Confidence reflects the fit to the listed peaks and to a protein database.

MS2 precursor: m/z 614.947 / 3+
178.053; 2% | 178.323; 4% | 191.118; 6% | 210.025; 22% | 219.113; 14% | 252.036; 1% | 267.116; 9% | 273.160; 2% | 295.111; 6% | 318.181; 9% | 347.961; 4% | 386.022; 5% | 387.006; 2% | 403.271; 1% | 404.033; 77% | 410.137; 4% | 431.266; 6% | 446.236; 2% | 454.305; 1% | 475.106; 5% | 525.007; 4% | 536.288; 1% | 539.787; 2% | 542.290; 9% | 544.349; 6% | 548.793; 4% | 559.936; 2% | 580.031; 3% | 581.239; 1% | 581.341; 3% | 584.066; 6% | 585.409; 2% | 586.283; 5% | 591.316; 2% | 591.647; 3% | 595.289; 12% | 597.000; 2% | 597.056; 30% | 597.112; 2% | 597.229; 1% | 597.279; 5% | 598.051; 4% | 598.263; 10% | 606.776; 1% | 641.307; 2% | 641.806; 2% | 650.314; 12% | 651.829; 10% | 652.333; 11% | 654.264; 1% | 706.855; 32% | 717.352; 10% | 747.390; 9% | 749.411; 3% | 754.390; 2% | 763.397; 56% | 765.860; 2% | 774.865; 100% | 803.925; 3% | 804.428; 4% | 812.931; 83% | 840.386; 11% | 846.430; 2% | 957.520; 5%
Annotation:
y11^2+ 595.289
y12^2+ +L 651.829
y13^2+ +M 717.352
y14^2+ +D 774.865
y15^2+ +M 840.386
b2 +YM 295.111
b3 +D 410.137
b5 +ML 654.264
y11-H2O^2+ 586.283
y14-H2O^2+ 765.860
a2 267.116
y12^2+ isotope 652.333
Suggested sequence: YMDMLSAYSAVNQGHR
Match probability: 0.90
PTMs: none
Calculated mass: 1841.8189 Da
Bonds covered: 5 of 15
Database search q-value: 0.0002
Protein: Ornithine aminotransferase 2 (rocD2, P60297)
Protein's organism: Staphylococcus aureus
Stretches of unproven order: S6-R16

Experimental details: Taxon: Staphylococcus aureus. Recorded for this sample: strain: USA300 JE2; material: cells; medium: tryptic soy agar with 100 mM MgCl2; time: 24 h growth; extract: streptavidin enrichment of probe-labelled proteins. The peptides result from digestion with trypsin. Data were collected with CID fragmentation on LTQ Orbitrap.